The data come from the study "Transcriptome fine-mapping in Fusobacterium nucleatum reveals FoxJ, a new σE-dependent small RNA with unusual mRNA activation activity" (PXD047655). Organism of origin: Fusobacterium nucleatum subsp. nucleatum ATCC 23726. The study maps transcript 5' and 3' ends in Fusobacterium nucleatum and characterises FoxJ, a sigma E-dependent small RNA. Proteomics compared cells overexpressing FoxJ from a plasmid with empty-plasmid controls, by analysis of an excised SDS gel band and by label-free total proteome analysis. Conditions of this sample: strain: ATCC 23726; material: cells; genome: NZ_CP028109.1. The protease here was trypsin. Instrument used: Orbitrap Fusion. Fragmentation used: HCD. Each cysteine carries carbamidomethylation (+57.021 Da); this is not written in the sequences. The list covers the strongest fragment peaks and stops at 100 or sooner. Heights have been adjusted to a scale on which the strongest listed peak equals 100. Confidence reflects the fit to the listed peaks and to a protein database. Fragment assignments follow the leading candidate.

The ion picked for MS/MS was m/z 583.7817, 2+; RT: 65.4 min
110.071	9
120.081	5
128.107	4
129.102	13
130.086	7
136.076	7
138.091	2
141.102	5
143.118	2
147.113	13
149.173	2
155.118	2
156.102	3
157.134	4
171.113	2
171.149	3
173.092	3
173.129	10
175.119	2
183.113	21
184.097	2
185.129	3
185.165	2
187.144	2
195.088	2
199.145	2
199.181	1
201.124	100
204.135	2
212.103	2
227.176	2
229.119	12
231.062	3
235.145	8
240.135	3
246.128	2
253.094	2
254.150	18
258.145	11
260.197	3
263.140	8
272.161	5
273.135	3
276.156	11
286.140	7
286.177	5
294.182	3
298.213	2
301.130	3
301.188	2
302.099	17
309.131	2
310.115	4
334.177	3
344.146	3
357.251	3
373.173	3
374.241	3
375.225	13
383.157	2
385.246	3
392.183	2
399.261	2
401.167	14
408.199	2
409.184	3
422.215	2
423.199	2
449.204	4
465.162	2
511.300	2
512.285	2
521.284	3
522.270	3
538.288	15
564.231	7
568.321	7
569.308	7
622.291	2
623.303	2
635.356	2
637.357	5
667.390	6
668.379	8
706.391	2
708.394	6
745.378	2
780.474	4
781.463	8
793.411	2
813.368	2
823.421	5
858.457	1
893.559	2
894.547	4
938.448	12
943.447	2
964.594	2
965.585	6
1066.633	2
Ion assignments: y1 = 147.113, y2 = 276.156, y3 = 375.225, y4 = 538.288, y5 = 637.357, y6 = 708.394, y7 = 823.421, y8 = 938.448, b2 = 229.119, b3 = 344.146, y1-H2O = 129.102, y1-NH3 = 130.086, y2-H2O = 258.145, a2 = 201.124, DAV internal = 286.140, DDA internal = 302.099, AVY internal = 334.177, YVE internal = 392.183, DDAV internal = 401.167, DAVY internal = 449.204, imm. Y = 136.076
Best candidate: DLDDAVYVEK
Reliability: near certain
Mods: none | Precursor error: -1.2 ppm | Bond coverage: 8 of 9 | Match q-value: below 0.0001 | Precursor neutral mass: 1165.549 Da
Likely co-fragmented peptide: VTALLVGHNIK (2+, m/z 582.86): y2 = 260.197, b3 = 272.161, y3 = 374.241, b4 = 385.246, y4 = 511.300, y5 = 568.321, y6 = 667.390, y7 = 780.474, y8 = 893.559, y9 = 964.594